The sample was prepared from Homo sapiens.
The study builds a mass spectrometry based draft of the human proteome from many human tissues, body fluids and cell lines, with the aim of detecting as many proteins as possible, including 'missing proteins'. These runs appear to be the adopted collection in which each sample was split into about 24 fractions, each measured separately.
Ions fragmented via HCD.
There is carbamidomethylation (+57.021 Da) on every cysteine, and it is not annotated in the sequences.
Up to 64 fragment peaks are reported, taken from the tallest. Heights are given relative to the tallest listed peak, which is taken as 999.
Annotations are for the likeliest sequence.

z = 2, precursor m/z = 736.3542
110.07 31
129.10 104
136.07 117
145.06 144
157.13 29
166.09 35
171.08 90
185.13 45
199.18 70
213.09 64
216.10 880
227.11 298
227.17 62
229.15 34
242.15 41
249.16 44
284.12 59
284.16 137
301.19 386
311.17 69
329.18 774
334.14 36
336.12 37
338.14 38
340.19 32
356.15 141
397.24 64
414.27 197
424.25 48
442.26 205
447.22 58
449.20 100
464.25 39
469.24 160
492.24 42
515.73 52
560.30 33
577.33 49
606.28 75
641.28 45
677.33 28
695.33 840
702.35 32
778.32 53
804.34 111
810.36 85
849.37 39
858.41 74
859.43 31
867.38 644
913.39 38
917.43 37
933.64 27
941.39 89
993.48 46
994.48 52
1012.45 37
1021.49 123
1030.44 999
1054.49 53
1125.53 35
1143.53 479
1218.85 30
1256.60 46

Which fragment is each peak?
1030.44 is y9 | 216.10 is b3 | 695.33 is y6 | 329.18 is b4 | 867.38 is y8 | 1143.53 is y10 | 301.19 is a4 | 227.11 is y2 | 442.26 is b5 | 414.27 is a5 | 469.24 is y4 | 145.06 is b2 | 356.15 is y3 | 136.07 is imm. Y | 449.20 is internal LYGD | 810.36 is y7 | 606.28 is internal PELEH | 199.18 is internal LL-CO | 311.17 is b4-H2O | 213.09 is internal DP | 227.17 is internal LL | 515.73 is y9++ | 424.25 is b5-H2O | 1256.60 is y11 | 185.13 is internal AL | 242.15 is internal GAL | 849.37 is y8-H2O | 338.14 is y3-H2O | 340.19 is internal PEL | 110.07 is imm. H | 157.13 is internal AL-CO

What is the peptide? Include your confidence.
  SGALLYGDPELEHA: 99%

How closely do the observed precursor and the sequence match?
The error is -3.5 ppm relative to the theoretical m/z of 736.3568.

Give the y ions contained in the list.
y2, y3, y4, y6, y7, y8, y9, y10 and y11.